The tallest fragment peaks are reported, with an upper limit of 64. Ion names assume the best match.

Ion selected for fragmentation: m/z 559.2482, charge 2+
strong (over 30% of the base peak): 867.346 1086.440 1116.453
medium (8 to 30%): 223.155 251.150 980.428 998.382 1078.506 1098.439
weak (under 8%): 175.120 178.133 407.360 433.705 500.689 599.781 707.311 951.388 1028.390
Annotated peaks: y1 (175.120) | a2 (223.155) | b2 (251.150) | y6 (707.311) | y7 (867.346) | y8 (980.428)
First choice: HLC(+57.02)SIC(+57.02)GDR (99%)
PTMs: carbamidomethylation on C3 and carbamidomethylation on C6; Calculated monoisotopic mass: 1116.4804 Da; Precursor error: +1.3 ppm; Backbone bonds with an ion: 4 of 8; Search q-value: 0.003; Order not fixed by the main ion series: S4-D8

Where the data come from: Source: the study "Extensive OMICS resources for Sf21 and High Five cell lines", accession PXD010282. Species in the dataset: Spodoptera frugiperda and Trichoplusia ni. The enzyme used for digestion was trypsin. Note that fragments of known charge are reported as if singly charged.